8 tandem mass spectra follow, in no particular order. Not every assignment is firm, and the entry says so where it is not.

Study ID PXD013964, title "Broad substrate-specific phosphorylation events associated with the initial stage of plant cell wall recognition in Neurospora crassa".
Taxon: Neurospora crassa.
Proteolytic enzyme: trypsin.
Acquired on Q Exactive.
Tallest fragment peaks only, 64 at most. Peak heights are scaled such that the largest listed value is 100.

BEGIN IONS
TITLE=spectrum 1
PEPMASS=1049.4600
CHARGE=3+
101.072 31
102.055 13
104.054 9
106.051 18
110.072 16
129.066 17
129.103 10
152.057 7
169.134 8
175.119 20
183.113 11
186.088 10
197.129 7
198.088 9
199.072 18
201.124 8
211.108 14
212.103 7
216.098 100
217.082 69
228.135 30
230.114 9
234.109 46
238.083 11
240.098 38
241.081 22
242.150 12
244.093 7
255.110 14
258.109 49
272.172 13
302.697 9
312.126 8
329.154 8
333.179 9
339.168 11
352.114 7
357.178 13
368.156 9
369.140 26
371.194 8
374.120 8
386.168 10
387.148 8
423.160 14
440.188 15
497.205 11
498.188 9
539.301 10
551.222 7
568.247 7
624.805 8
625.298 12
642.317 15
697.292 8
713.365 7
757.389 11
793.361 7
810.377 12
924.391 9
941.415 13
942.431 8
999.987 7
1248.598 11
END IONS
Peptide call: EMMGIPTTTTTTAATTSS[+79.9663]PPSSTTGPESAPR
Posterior probability: 0.25
Alternative assignments: EMMGIPTTTTTTAATTS[+79.9663]SPPSSTTGPESAPR (confidence 0.10); TGT[+79.9663]FDVEC[+57.0215]TRFYGAQILDAIDYMHSR (confidence 0.05); EMMGIPT[+79.9663]TTTTTAATTSSPPSSTTGPESAPR (confidence 0.05)
Explained peaks for the leading candidate:
| m/z | ion |
|---|---|
| 175.119 | y1 |
| 272.172 | y2 |
| 713.365 | y7 |
| 357.178 | y7++ |
| 642.317 | y13++ |
| 941.415 | y19++ |
| 374.120 | b3-H2O |
| 102.055 | a1 |
| 104.054 | immonium M |

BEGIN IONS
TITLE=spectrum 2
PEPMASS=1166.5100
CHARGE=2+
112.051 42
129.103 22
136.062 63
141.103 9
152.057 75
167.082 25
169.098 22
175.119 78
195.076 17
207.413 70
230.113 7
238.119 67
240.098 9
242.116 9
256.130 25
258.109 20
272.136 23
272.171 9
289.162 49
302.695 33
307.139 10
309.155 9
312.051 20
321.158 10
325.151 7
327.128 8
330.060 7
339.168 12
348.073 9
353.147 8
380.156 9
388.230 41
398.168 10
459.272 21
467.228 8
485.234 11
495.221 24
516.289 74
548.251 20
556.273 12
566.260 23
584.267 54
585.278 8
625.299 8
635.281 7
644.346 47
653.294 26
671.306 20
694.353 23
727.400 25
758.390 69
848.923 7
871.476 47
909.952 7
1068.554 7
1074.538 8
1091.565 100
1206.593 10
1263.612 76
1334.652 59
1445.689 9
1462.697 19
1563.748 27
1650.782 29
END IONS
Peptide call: SSTAS[+79.9663]PASTQAGDGYLNQGAVNR
Posterior probability: 0.70
Alternative assignments: SST[+79.9663]ASPASTQAGDGYLNQGAVNR (confidence 0.10); SS[+79.9663]TASPASTQAGDGYLNQGAVNR (confidence 0.10); S[+79.9663]STASPASTQAGDGYLNQGAVNR (confidence 0.05)
Positional isomers that this scan does not fully resolve.
Explained peaks for the leading candidate:
| m/z | ion |
|---|---|
| 175.119 | y1 |
| 289.162 | y2 |
| 388.230 | y3 |
| 459.272 | y4 |
| 516.289 | y5 |
| 644.346 | y6 |
| 758.390 | y7 |
| 871.476 | y8 |
| 1091.565 | y10 |
| 1206.593 | y11 |
| 1263.612 | y12 |
| 1334.652 | y13 |
| 1462.697 | y14 |
| 1563.748 | y15 |
| 1650.782 | y16 |
| 909.952 | y18++ |
| 272.136 | y2-NH3 |
| 1074.538 | y10-NH3 |
| 1445.689 | y14-NH3 |
| 258.109 | b3-H2O |
| 584.267 | b7-H3PO4 |
| 671.306 | b8-H3PO4 |
| 141.103 | internal PA-CO |
| 169.098 | internal PA |
| 230.113 | internal TQ |
| 238.119 | internal PAS-H2O |
| 256.130 | internal PAS |
| 485.234 | internal PASTQ |
| 556.273 | internal PASTQA |

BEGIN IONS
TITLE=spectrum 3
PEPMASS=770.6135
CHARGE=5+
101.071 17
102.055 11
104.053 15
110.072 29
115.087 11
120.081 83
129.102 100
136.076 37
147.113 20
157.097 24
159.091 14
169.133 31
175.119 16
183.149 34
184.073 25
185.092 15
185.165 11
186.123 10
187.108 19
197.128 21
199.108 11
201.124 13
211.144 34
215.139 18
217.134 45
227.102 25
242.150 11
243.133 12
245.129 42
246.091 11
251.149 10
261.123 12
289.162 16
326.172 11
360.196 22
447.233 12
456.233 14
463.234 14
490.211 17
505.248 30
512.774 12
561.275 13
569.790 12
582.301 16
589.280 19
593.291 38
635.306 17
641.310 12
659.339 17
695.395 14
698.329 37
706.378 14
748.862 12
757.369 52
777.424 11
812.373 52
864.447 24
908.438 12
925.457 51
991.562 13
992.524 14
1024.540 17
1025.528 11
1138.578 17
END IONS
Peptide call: GVPLYAHISDLAGTKKPYVLPVPFM[+15.9949]NVLNGGSHAGGR
Posterior probability: 0.50
Alternative assignments: GVPLYAH[+15.9949]ISDLAGTKKPYVLPVPFMNVLNGGSHAGGR (confidence 0.25); GVP[+15.9949]LYAHISDLAGTKKPYVLPVPFMNVLNGGSHAGGR (confidence 0.05); GVPLYAHISDLAGTKKP[+15.9949]YVLPVPFMNVLNGGSHAGGR (confidence 0.05)
Positional isomers that this scan does not fully resolve.
Explained peaks for the leading candidate:
| m/z | ion |
|---|---|
| 175.119 | y1 |
| 289.162 | y3 |
| 360.196 | y4 |
| 641.310 | y7 |
| 698.329 | y8 |
| 812.373 | y9 |
| 925.457 | y10 |
| 463.234 | y10++ |
| 1024.540 | y11 |
| 512.774 | y11++ |
| 1138.578 | y12 |
| 569.790 | y12++ |
| 157.097 | b2 |
| 908.438 | y10-NH3 |
| 561.275 | y12-NH3++ |
| 129.102 | a2 |
| 169.133 | internal VP-CO |
| 183.149 | internal PL-CO |
| 197.128 | internal VP |
| 201.124 | internal IS |
| 211.144 | internal PL |
| 217.134 | internal PF-CO |
| 242.150 | internal LAG |
| 245.129 | internal PF |
| 251.149 | internal HI |
| 261.123 | internal PY |
| 582.301 | internal PLYAH |
| 104.053 | immonium M |
| 110.072 | immonium H |
| 120.081 | immonium F |
| 136.076 | immonium Y |

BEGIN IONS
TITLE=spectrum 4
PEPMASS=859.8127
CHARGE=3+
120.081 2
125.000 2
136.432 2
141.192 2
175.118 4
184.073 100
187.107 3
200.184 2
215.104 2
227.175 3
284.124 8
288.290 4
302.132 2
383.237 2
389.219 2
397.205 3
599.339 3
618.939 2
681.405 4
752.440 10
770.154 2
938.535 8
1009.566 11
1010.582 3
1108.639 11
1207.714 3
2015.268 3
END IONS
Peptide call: DVSLLALESAATGAAVVASVAFFVLR
Posterior probability: 0.90
Explained peaks:
| m/z | ion |
|---|---|
| 175.118 | y1 |
| 681.405 | y5 |
| 752.440 | y6 |
| 938.535 | y8 |
| 1009.566 | y9 |
| 1108.639 | y10 |
| 1207.714 | y11 |
| 215.104 | b2 |
| 302.132 | b3 |
| 599.339 | b6 |
| 284.124 | b3-H2O |
| 397.205 | b4-H2O |
| 187.107 | a2 |
| 120.081 | immonium F |

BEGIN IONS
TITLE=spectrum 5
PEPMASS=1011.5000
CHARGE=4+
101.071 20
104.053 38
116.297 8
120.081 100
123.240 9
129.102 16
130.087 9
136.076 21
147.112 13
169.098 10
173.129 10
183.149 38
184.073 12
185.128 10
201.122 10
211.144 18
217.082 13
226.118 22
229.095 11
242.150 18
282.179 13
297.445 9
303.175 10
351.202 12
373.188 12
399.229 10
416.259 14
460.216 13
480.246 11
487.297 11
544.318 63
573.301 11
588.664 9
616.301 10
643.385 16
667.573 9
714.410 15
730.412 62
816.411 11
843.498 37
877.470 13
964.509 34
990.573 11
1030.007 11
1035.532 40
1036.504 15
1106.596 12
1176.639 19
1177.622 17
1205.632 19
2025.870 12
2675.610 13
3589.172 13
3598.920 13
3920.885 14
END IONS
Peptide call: QLFC[+57.0215]DLTSAGMPIASEMLDTISPQFLADFISVGAIGAR
Posterior probability: 0.90
Explained peaks:
| m/z | ion |
|---|---|
| 303.175 | y3 |
| 416.259 | y4 |
| 487.297 | y5 |
| 544.318 | y6 |
| 643.385 | y7 |
| 730.412 | y8 |
| 843.498 | y9 |
| 990.573 | y10 |
| 1176.639 | y12 |
| 242.150 | b2 |
| 399.229 | y4-NH3 |
| 101.071 | a1 |
| 173.129 | internal IS-CO |
| 183.149 | internal PI-CO |
| 185.128 | internal IA |
| 201.122 | internal IS |
| 211.144 | internal PI |
| 217.082 | internal SE |
| 226.118 | internal PQ |
| 282.179 | internal PIA |
| 373.188 | internal PQF |
| 460.216 | internal SPQF |
| 104.053 | immonium M |
| 120.081 | immonium F |

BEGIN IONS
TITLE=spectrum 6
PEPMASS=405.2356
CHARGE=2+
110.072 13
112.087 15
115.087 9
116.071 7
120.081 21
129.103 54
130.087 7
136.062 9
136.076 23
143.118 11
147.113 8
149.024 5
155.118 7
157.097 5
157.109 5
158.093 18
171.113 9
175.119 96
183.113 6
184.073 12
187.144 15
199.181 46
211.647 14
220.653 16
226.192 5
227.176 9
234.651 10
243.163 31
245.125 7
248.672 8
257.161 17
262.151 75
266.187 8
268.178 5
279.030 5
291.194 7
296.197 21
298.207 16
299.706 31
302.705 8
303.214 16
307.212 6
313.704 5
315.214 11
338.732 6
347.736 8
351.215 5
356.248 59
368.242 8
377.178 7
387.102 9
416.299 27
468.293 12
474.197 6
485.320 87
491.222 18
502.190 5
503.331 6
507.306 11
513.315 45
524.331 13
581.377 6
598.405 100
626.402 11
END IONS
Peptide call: no peptide assigned

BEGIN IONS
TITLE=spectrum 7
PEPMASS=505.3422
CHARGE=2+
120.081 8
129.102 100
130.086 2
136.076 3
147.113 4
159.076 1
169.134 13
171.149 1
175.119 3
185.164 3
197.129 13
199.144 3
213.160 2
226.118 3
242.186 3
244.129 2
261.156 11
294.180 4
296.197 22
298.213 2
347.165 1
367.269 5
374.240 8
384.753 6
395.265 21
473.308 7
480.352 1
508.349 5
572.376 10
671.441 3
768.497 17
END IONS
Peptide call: IKPVVVINK
Posterior probability: 0.99
Explained peaks:
| m/z | ion |
|---|---|
| 147.113 | y1 |
| 261.156 | y2 |
| 374.240 | y3 |
| 473.308 | y4 |
| 572.376 | y5 |
| 671.441 | y6 |
| 768.497 | y7 |
| 384.753 | y7++ |
| 242.186 | b2 |
| 129.102 | y1-H2O |
| 130.086 | y1-NH3 |
| 244.129 | y2-NH3 |
| 296.197 | internal PVV |
| 298.213 | internal VVV |
| 395.265 | internal PVVV |
| 508.349 | internal PVVVI |

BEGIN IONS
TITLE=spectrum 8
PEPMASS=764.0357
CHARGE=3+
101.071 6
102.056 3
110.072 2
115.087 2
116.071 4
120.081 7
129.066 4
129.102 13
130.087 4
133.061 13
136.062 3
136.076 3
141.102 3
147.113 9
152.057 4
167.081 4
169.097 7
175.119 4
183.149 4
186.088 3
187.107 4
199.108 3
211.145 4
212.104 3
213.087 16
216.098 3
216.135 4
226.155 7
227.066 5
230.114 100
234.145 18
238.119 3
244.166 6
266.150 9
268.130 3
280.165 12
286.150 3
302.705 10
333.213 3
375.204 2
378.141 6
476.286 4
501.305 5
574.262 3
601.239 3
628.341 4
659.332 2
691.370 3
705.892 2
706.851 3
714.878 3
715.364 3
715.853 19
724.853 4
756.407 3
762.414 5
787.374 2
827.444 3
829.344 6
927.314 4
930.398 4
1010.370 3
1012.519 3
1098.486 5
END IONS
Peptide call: QQQQQQDQKQDEKTSESVK
Posterior probability: 0.40
Explained peaks:
| m/z | ion |
|---|---|
| 147.113 | y1 |
| 333.213 | y3 |
| 129.102 | y1-H2O |
| 130.087 | y1-NH3 |
| 101.071 | a1 |
| 102.056 | immonium E |